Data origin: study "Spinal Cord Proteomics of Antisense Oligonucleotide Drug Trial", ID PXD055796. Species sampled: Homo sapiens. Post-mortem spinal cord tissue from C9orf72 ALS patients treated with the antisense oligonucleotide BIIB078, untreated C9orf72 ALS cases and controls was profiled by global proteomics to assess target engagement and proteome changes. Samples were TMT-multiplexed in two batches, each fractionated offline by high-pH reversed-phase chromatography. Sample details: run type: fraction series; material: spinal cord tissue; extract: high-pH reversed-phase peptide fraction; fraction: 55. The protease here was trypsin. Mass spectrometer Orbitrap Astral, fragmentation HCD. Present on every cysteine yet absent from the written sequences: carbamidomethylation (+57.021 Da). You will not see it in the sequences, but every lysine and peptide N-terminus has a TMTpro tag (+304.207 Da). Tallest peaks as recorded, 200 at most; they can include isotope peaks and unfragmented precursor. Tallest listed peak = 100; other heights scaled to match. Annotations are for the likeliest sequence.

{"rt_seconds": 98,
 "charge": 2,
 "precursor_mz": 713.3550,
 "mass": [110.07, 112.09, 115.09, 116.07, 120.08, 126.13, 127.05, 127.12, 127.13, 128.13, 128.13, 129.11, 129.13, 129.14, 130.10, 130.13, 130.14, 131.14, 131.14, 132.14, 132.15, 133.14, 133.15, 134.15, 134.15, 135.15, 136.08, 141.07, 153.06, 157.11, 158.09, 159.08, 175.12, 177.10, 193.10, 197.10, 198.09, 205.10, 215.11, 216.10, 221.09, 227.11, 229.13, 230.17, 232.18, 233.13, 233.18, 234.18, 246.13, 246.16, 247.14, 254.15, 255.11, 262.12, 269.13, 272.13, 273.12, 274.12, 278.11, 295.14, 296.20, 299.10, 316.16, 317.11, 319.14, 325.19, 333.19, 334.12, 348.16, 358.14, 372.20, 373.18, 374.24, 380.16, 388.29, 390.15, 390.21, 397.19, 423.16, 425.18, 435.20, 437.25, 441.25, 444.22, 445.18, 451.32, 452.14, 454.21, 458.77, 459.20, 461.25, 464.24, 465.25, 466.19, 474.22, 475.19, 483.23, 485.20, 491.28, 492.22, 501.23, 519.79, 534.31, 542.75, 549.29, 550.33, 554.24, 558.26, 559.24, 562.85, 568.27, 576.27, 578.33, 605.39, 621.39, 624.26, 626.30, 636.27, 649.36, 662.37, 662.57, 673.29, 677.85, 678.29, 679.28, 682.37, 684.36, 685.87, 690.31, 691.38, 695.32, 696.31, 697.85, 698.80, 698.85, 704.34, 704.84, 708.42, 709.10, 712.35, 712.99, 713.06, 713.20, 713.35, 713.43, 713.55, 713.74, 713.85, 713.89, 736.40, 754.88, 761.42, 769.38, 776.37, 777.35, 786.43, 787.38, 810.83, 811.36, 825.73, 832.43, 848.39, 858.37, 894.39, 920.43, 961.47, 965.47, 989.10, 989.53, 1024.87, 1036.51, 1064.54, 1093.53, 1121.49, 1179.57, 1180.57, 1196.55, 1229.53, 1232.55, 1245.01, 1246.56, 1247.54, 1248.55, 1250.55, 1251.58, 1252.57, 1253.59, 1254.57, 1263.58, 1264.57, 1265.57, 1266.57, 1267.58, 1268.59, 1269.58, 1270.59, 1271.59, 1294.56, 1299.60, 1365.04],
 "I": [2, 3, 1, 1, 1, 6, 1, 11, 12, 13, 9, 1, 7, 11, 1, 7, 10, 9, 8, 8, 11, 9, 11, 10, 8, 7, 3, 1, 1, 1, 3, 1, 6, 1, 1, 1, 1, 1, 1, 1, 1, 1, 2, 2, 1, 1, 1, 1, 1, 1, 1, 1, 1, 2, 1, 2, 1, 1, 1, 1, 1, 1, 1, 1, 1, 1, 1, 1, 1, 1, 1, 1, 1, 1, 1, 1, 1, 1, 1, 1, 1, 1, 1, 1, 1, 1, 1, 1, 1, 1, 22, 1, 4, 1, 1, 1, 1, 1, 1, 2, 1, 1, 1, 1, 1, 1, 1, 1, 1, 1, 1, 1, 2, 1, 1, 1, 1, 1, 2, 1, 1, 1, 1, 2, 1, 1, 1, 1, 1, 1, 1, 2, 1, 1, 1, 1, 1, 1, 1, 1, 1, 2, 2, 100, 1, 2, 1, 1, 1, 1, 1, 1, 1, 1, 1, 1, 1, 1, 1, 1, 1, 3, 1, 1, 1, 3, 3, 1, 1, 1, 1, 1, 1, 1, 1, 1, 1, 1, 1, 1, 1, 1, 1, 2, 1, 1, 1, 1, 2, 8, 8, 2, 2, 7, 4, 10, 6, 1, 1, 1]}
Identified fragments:
- 713.35: p++
- 461.25: y5
- 128.13: tag reporter
- 127.13: tag reporter
- 129.14: tag reporter
- 132.15: tag reporter
- 127.12: tag reporter
- 133.15: tag reporter
- 130.14: tag reporter
- 134.15: tag reporter
- 128.13: tag reporter
- 131.14: tag reporter
- 133.14: tag reporter
- 134.15: tag reporter
- 131.14: tag reporter
- 132.14: tag reporter
- 130.13: tag reporter
- 135.15: tag reporter
- 129.13: tag reporter
- 126.13: tag reporter
- 175.12: y1
- 465.25: b1
- 158.09: y1-NH3
- 112.09: imm R-NH3
- 965.47: b6
- 961.47: y10
- 848.39: y9
- 649.36: b3
- 578.33: b2
- 229.13: y2-NH3
- 1251.58: b10
- 373.18: y4-NH3
- 390.21: y4
- 1180.57: b9
- 437.25: a1
- 1093.53: b8
- 316.16: y3-NH3
- 673.29: y7-NH3
- 576.27: y6
- 129.11: imm R
- 317.11: SND internal
- 736.40: b4
- 255.11: ASN-H2O internal
- 444.22: y5-NH3
- 559.24: y6-NH3
- 358.14: NDAG internal
- 333.19: y3
- 1036.51: b7
- 704.34: p-H2O++
- 246.16: y2
- 198.09: AGS-H2O internal
- 550.33: a2
- 558.26: y6-H2O
- 216.10: AGS internal
- 777.35: y8
- 690.31: y7
- 299.10: SND-H2O internal
- 832.43: b5-H2O
- 372.20: y4-H2O
- 273.12: ASN internal
Call: CIASNDAGSAR
ID confidence: 99%
PTMs: only the fixed ones; Formula: C50[13C]7H97N17[15N]2O21S; Share of listed intensity explained: 71%; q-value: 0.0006; Protein match: Junctional adhesion molecule C (JAM3, Q9BX67); Position in protein: 219-229; Protein's organism: Homo sapiens; Termini: one end was not made by the enzyme